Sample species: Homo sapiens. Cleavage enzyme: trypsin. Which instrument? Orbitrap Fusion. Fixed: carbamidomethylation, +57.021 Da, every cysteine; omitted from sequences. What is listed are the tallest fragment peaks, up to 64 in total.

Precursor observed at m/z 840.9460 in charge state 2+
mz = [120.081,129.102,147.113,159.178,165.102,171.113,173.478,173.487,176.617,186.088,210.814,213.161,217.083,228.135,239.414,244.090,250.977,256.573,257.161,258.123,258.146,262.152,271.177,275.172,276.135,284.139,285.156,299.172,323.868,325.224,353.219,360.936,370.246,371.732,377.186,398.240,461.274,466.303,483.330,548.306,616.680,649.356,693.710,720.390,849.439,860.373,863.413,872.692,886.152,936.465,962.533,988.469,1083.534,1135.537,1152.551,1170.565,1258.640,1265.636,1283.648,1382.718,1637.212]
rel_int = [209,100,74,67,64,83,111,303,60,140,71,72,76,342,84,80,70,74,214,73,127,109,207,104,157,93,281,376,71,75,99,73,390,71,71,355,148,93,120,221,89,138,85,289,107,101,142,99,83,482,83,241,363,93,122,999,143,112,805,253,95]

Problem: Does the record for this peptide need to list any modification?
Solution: No, there is none to report.

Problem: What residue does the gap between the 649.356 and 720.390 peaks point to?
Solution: Observed difference: 71.034. Matching residue: alanine (A). Residue mass: 71.037.

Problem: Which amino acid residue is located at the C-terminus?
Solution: Lysine (K).

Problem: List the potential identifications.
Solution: LGGAVLSFSEATSSVQK
ID confidence: 0.99
Alternatives: none found

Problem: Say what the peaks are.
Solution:
  147.113 y1
  275.172 y2
  461.274 y4
  548.306 y5
  649.356 y6
  720.390 y7
  849.439 y8
  936.465 y9
  1083.534 y10
  1170.565 y11
  1283.648 y12
  1382.718 y13
  171.113 b2
  228.135 b3
  299.172 b4
  398.240 b5
  129.102 y1-18
  257.161 y2-18
  258.146 y2-17
  1152.551 y11-18
  1265.636 y12-18
  271.177 a4
  370.246 a5
  186.088 internal GGA
  213.161 internal VL
  217.083 internal SE
  285.156 internal GGAV
  120.081 Imm-F